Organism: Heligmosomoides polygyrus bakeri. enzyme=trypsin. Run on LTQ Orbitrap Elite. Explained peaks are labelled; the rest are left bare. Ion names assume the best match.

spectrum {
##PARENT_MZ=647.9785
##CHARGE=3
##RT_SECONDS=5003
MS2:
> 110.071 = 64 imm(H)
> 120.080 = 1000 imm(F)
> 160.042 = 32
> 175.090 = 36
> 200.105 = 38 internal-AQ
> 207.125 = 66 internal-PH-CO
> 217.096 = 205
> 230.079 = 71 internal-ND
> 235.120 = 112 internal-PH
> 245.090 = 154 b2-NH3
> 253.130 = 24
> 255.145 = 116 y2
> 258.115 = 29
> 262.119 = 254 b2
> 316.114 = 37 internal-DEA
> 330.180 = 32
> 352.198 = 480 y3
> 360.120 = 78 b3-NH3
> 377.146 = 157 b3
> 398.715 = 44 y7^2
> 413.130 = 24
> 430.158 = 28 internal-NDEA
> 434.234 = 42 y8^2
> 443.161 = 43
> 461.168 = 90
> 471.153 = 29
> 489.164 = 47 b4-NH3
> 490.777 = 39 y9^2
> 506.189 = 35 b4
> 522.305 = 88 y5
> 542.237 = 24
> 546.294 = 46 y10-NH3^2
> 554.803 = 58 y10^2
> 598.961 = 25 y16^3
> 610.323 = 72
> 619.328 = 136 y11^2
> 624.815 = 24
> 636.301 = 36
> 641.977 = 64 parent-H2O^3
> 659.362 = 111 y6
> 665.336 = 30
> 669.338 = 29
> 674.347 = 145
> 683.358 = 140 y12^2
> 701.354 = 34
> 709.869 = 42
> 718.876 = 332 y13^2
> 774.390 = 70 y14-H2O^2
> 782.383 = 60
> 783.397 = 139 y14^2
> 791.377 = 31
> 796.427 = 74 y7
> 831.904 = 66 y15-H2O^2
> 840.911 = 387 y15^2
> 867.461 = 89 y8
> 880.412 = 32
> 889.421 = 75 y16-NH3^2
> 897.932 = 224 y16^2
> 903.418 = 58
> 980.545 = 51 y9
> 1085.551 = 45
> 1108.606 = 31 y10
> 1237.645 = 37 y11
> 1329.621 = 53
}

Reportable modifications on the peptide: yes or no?
Yes: deamidation on Q7.

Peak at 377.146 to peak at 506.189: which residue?
The observed gap, 129.043, agrees with the residue mass of glutamate (E), 129.043.

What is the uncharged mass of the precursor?
Applying (m/z − 1.00728) × 3 yields 1940.914 Da.

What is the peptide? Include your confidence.
FNDEAQQ[Deamidated]QLAHHGLPHV
Match probability: 95%